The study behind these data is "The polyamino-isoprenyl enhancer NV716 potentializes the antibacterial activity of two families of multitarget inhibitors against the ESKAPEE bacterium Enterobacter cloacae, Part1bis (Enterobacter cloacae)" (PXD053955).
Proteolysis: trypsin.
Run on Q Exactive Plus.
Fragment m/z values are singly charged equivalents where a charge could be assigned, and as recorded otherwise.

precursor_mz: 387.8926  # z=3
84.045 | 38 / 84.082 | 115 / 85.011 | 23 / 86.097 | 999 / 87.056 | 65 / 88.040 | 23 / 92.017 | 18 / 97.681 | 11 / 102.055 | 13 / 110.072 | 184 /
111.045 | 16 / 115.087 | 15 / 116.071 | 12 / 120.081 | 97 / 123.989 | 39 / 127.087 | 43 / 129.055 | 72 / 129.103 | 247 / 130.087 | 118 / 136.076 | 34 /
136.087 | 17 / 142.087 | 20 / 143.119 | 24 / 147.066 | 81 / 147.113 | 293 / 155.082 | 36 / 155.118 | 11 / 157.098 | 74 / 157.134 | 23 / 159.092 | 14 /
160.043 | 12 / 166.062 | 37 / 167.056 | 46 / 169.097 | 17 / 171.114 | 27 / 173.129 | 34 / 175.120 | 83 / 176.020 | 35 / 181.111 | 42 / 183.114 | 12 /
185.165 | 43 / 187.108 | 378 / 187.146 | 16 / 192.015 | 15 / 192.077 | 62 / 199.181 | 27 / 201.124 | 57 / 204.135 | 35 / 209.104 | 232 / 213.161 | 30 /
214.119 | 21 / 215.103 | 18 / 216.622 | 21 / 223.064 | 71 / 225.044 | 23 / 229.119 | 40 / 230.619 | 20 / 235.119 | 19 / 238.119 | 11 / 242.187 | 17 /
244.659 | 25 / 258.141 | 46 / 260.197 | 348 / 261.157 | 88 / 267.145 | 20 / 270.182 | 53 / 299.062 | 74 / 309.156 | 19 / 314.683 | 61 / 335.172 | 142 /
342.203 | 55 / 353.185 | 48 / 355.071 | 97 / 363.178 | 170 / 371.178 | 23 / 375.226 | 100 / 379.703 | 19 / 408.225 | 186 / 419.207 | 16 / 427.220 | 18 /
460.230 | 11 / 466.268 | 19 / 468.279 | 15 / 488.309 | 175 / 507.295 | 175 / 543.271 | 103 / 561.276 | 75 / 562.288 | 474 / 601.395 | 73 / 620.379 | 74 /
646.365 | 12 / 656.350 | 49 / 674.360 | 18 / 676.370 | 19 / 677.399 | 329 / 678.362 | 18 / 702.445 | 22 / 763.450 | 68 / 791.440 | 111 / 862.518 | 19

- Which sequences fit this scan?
  - AHPGPTLLDIK - firm, 99%

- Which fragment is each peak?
  86.10 [imm. L/I]; 260.20 [y2+]; 147.11 [y1+]; 129.10 [y1-H2O+]; 209.10 [b2+]; 110.07 [imm. H]; 488.31 [y4+]; 363.18 [b4+]; 130.09 [y1-NH3+]; 84.08 [imm. K-NH3]; 543.27 [b6-H2O+]; 375.23 [y3+]; 561.28 [b6+]; 601.40 [y5+]; 342.20 [int LLD]; 656.35 [b7-H2O+]; 353.19 [int PGPT]; 181.11 [a2+]; 244.66 [y4++]; 88.04 [imm. D]; 702.45 [y6+]; 230.62 [b5++]; 466.27 [int PGPTL]; 674.36 [b7+]; 242.19 [y2-H2O+]; 468.28 [y9-H2O++]; 646.37 [a7+]; 460.23 [b5+]

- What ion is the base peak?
  Peak at m/z 86.097, assigned imm. L/I: the immonium ion of leucine or isoleucine.

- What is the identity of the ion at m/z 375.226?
  Assignment for m/z 375.226: y3+, i.e. the last 3 residues (DIK), charge 1+.